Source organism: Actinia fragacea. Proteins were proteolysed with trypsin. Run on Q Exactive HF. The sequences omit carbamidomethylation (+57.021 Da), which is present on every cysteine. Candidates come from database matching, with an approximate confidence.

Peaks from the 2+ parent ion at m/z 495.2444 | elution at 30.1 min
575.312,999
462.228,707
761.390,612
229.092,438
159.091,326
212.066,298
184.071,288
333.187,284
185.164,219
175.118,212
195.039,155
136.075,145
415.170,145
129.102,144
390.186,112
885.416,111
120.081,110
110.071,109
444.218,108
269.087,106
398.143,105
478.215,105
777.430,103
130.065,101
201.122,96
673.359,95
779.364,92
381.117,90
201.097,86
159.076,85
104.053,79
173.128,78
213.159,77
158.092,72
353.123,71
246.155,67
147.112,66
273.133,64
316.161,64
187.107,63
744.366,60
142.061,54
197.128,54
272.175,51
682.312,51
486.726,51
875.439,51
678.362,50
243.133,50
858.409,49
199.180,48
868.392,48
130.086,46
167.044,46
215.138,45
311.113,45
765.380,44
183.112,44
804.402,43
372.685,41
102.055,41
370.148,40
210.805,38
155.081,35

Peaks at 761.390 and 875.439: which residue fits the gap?
The spacing of 114.049 matches asparagine (N), whose residue mass is 114.043.

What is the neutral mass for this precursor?
988.474 Da, calculated as (m/z − 1.00728) × 2.

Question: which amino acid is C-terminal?
Arginine (R).

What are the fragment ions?
imm(E) (102.055), y1-NH3 (158.092), int SA (159.076), imm(W) (159.091), y1 (175.118), a2 (201.097), b2-NH3 (212.066), int LE-CO (215.138), b2 (229.092), int LE (243.133), y2 (246.155), y3-NH3 (316.161), y3 (333.187), y6-NH3^2 (372.685), b3-NH3 (398.143), b3 (415.170), y4-H2O (444.218), y4 (462.228), prec-NH3^2 (486.726), y5 (575.312), y6-NH3 (744.366), y6 (761.390), y7-NH3 (858.409), y7 (875.439)

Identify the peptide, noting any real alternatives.
NNWLESAR [high, 99%]

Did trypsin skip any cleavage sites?
Missed cleavages: none.

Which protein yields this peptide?
Alpha-actinin-1-like (LOC116297027, A0A6P8HXB0, Actinia tenebrosa), residues 517 to 524.

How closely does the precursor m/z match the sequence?
Calc. m/z 495.2436, error +1.6 ppm.

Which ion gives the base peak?
The peak at m/z 575.312 is assigned to y5, which represents the last 5 residues (LESAR), charge 1+.